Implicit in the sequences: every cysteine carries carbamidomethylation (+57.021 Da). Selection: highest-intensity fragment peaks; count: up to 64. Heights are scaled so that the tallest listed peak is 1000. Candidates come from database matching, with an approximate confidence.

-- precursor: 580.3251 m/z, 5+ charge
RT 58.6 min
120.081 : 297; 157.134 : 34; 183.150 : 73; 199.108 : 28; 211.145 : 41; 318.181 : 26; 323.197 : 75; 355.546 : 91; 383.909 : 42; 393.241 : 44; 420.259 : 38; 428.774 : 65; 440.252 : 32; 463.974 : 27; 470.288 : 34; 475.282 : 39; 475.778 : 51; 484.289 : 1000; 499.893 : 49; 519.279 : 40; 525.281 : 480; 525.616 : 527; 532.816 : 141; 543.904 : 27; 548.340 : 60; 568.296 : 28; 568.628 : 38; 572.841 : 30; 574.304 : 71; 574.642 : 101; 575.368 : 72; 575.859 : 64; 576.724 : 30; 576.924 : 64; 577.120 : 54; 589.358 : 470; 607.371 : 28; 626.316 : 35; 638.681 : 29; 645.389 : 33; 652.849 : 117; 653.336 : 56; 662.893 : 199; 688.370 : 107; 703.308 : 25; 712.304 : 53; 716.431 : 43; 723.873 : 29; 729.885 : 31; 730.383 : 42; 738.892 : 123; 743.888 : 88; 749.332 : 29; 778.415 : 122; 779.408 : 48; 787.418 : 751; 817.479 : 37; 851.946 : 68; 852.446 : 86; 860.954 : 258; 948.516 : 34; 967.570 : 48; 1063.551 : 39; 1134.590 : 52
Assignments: 645.389 (y(5)), 716.431 (y(6)), 817.479 (y(7)), 948.516 (y(8)), 1063.551 (y(9)), 1134.590 (y(10)), 652.849 (y(12)^2), 688.370 (y(13)^2), 738.892 (y(14)^2), 787.418 (y(15)^2), 525.281 (y(15)^3), 860.954 (y(16)^2), 574.304 (y(16)^3), 420.259 (b(8)^2), 967.570 (b(9)), 484.289 (b(9)^2), 532.816 (b(10)^2), 355.546 (b(10)^3), 589.358 (b(11)^2), 393.241 (b(11)^3), 662.893 (b(12)^2), 729.885 (y(14)-18^2), 730.383 (y(14)-17^2), 778.415 (y(15)-18^2), 851.946 (y(16)-18^2), 852.446 (y(16)-17^2), 475.282 (b(9)-18^2), 475.778 (b(9)-17^2), 576.724 (p-18^5), 576.924 (p-17^5), 183.150 (int. LP-28), 199.108 (int. PT), 211.145 (int. LP), 440.252 (int. PTAGL), 120.081 (imm. F), 525.616 (y(15)^3+i), 574.642 (y(16)^3+i), 577.120 (p-17^5+i)
Leading candidate: RKLPVSSAQPLFPTAGLADMTAELQKK
Assignment confidence: 0.99
Modified residues: none; Formula: C129H217N35O38S; Theoretical neutral mass: 2896.5844 Da; Intensity explained: 84%; Backbone bonds with an ion: 14 of 26; Source protein: Signal-transducing adaptor protein 2 (STAP2, Q9UGK3); Protein positions: 368-394; Species: Homo sapiens; Measured neutral mass: 2896.589 Da

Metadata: Organism(s): Homo sapiens. Fragmentation: HCD.